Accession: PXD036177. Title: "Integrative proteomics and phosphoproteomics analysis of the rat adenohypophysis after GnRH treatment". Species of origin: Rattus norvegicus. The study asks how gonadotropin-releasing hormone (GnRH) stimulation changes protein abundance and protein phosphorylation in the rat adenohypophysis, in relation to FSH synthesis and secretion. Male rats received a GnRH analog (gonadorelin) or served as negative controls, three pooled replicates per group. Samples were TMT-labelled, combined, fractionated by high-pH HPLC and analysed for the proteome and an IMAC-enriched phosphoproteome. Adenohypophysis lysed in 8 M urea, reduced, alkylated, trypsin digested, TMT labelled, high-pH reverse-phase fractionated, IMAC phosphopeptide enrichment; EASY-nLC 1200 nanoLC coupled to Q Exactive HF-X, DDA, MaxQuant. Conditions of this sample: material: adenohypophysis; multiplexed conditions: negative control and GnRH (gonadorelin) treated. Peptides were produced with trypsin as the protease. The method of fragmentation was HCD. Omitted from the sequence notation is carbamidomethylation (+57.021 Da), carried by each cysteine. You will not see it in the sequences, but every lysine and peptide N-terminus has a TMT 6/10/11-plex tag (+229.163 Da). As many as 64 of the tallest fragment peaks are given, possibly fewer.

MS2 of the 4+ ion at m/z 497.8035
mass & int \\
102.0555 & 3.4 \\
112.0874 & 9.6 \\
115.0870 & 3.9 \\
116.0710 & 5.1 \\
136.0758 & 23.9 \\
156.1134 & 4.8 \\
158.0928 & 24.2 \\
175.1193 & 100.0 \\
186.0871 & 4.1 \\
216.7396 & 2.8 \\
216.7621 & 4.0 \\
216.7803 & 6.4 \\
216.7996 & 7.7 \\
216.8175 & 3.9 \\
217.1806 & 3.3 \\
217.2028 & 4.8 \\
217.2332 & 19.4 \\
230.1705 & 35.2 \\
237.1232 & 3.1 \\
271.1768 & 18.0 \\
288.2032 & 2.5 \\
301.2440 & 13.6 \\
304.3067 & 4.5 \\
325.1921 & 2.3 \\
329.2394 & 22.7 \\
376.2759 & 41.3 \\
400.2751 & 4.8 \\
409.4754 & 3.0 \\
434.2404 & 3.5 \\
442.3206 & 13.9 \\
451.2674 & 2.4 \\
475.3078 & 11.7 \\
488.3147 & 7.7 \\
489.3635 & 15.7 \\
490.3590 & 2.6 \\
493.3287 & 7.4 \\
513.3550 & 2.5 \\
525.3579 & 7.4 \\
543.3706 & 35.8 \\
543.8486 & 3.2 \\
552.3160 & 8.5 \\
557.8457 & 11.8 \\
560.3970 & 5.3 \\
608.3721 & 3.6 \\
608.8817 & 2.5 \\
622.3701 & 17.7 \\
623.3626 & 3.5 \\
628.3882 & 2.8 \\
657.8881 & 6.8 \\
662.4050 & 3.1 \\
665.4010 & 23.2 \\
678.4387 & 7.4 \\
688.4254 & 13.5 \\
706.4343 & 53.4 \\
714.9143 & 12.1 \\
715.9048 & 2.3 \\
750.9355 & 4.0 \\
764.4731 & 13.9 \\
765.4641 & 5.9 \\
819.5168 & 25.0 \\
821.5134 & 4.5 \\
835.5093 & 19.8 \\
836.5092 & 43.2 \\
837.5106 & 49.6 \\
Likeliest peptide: GILDKEEANAIK
Posterior probability: 0.90
Molecular formula: C80[13C]12H157N18[15N]3O26
Precursor mass error: -3.7 ppm
Explained intensity: 24%
Cleavages seen: 10 of 11
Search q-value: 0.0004
Taxon: Rattus norvegicus
Peak annotations: y1 376.2759, y3-NH3 543.3706, intact tag 230.1705, b7++ 622.3701, y2 489.3635, b9++ 714.9143, b6++ 557.8457, b5++ 493.3287, b8++ 657.8881, y3 560.3970, b2 400.2751, imm. E 102.0555, b4 628.3882, b3 513.3550